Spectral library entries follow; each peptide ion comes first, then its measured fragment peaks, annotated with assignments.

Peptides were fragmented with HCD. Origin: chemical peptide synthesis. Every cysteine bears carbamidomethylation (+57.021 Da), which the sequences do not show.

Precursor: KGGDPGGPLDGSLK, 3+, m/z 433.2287
[
110.072(15),
120.081(47),
127.087(41) = internal-PG-CO,
129.102(103) = y1-H2O,
130.086(26) = y1-NH3,
136.076(16),
147.113(66) = y1,
155.082(72) = internal-PG,
173.129(47) = internal-SL-CO,
175.119(23),
183.149(65) = internal-PL-CO,
185.165(53),
191.118(49),
197.129(18),
201.123(17) = internal-SL,
207.113(16),
211.144(31) = internal-PL,
212.103(19) = internal-PGG,
213.160(18),
214.119(71),
219.113(16) = b5-H2O^2,
226.155(14),
228.116(130) = b5^2,
229.111(24),
229.603(20),
232.140(81),
238.117(16),
256.627(196) = b6^2,
260.088(18) = internal-DGS,
260.197(26) = y2,
268.165(15) = internal-GPL,
284.124(57),
285.138(66) = b7^2,
312.167(21),
326.171(30) = internal-PLD,
333.664(82) = b8^2,
339.239(35),
340.161(21) = b4-H2O,
347.167(111),
355.161(16),
356.206(21) = y7-H2O^2,
358.172(378) = b4,
358.195(14),
365.211(849) = y7^2,
370.670(57),
371.162(34),
376.210(14),
379.675(212),
383.193(18) = internal-GPLD,
384.152(16),
386.240(15) = y4-H2O,
393.721(144) = y8^2,
404.250(185) = y4,
407.230(15),
415.194(38),
426.271(46),
426.895(17),
427.229(19) = precursor-H2O^3,
440.746(51),
441.173(30),
457.215(14),
458.200(49),
470.759(89) = y10^2,
471.746(14),
472.215(20),
475.226(155),
480.252(44),
494.234(22) = b6-H2O,
497.288(39),
501.266(17) = y5-H2O,
512.247(233) = b6,
516.276(31),
519.277(539) = y5,
521.344(36),
536.748(16),
536.794(19),
539.355(322),
540.805(262),
542.809(193),
548.275(60) = y12-NH3^2,
551.257(34) = b7-H2O,
554.806(19),
555.308(20),
562.297(24),
565.831(30),
569.268(1000) = b7,
592.344(33),
593.290(29),
601.353(31),
604.269(36),
614.342(33),
632.361(354) = y6,
643.281(19),
661.290(85),
693.430(74),
729.415(277) = y7,
758.343(28),
786.436(92) = y8,
822.475(38),
843.458(42) = y9
]
Assignment confidence: 99%

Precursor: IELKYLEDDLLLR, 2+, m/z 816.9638
[
101.707(16),
101.955(15),
129.102(181),
149.599(32),
157.932(42),
161.127(22),
175.119(110) = y1,
179.363(23),
201.828(21),
208.942(36),
242.186(237) = internal-LK,
243.138(214) = b2,
276.396(35),
288.204(74) = y2,
356.217(179) = b3,
363.578(41),
393.208(39),
401.288(59) = y3,
430.212(46),
484.313(145) = b4,
503.273(45),
514.373(136) = y4,
547.854(49),
559.284(41),
629.391(146) = y5,
639.358(241) = y10^2,
640.369(59),
647.383(221) = b5,
650.331(63),
662.605(40),
673.836(48),
681.842(134),
682.334(716),
695.898(1000) = y11^2,
722.312(202),
732.353(43),
744.431(139) = y6,
753.409(47),
760.441(152),
760.913(83),
761.386(102),
763.368(64),
773.410(46),
774.869(50),
777.381(106),
782.428(42),
785.895(68),
788.916(104),
789.887(71),
794.931(85),
795.425(216),
795.915(46),
799.427(62),
803.400(58),
807.912(707),
808.885(500),
809.429(64),
821.097(46),
873.470(225) = y7,
889.505(90) = b7,
986.554(344) = y8,
1004.530(75) = b8,
1119.563(98) = b9,
1120.543(47),
1125.540(53),
1129.335(44),
1149.611(548) = y9,
1214.549(38),
1277.721(84) = y10,
1278.705(43),
1345.728(59) = b11,
1390.747(121),
1391.796(46),
1448.212(38),
1459.784(47),
1572.102(41)
]
Assignment confidence: 99%

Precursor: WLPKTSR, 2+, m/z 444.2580
[
112.086(12) = Imm-R-NH3,
129.102(76),
130.065(59),
132.080(10),
157.134(70),
158.092(10) = y1-NH3,
159.092(76) = Imm-W,
175.119(95) = y1,
185.128(20),
187.087(37),
187.145(15),
198.127(12),
200.143(93),
218.150(37),
226.155(43) = internal-PK,
227.102(14),
227.154(52),
243.150(16),
246.150(11) = y4^2,
255.149(222),
272.176(448) = a2,
283.144(35),
285.672(31) = y5-H2O^2,
286.168(15),
294.677(358) = y5^2,
298.139(16),
300.170(53) = b2,
300.677(50),
351.219(41) = y6^2,
363.199(105) = y3,
365.206(39),
398.252(13),
400.214(18),
421.746(18),
426.726(26),
435.738(30),
490.241(18),
491.295(84) = y4,
528.320(13),
570.336(25) = y5-H2O,
571.322(45) = y5-NH3,
588.346(1000) = y5,
600.347(24),
643.333(14),
674.374(19),
685.380(17),
686.337(96),
701.431(38) = y6,
713.371(28),
731.381(16),
799.422(14)
]
Assignment confidence: 99%

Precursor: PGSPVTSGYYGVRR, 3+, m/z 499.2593
[
127.087(32) = a2,
136.076(18) = Imm-Y,
155.082(183) = b2,
169.134(13),
214.119(21) = a3,
242.113(241) = b3,
266.150(24),
413.734(16),
418.219(21),
418.891(143) = y11^3,
435.732(14) = y7^2,
436.227(16),
438.235(12) = b5,
441.898(355),
447.902(60) = y12^3,
460.907(13),
479.249(51) = y8^2,
493.257(272) = precursor-H2O^3,
529.773(210) = y9^2,
579.307(123) = y10^2,
584.298(15),
618.829(13) = y11-H2O^2,
619.323(22) = y11-NH3^2,
623.814(14),
627.833(1000) = y11^2,
661.332(14) = b13^2,
662.345(27) = y12-H2O^2,
671.349(449) = y12^2,
690.856(43) = y13-H2O^2,
699.860(891) = y13^2
]
Assignment confidence: 99%

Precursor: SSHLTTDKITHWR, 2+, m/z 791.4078
[
103.294(33),
104.449(32),
105.322(38),
106.490(32),
132.852(42),
141.471(45),
143.270(87),
156.172(94),
175.119(145) = y1,
178.216(150),
206.938(52),
210.613(70),
235.988(96),
249.448(84),
254.556(79),
263.571(83),
286.764(84),
288.428(83),
294.119(104) = b3-H2O,
312.130(656) = b3,
312.859(79),
366.605(86),
392.991(91),
397.223(97),
425.214(469) = b4,
431.999(84),
440.748(93),
457.434(89),
474.292(85),
498.259(100) = y3,
501.753(91),
520.962(85),
526.262(165) = b5,
535.697(106),
599.304(234) = y4,
628.620(93),
635.850(250) = y10^2,
649.332(93),
704.378(821) = y11^2,
712.391(170) = y5,
714.238(87),
725.739(84),
737.293(85),
738.878(105),
742.338(309) = b7,
764.890(95),
769.398(146),
773.895(234),
775.864(86),
781.849(133),
782.344(354),
782.414(1000),
783.397(215),
826.039(88),
840.483(378) = y6,
854.062(97),
870.432(105) = b8,
896.026(99),
951.760(86),
955.513(169) = y7,
983.515(126) = b9,
1026.534(102),
1030.809(93),
1056.555(431) = y8,
1065.543(93),
1095.811(95),
1111.971(92),
1150.084(100),
1157.601(862) = y9,
1203.601(107) = b11-H2O,
1270.690(296) = y10,
1377.188(94),
1407.721(104),
1497.302(89),
1553.235(85),
1583.172(98)
]
Assignment confidence: 99%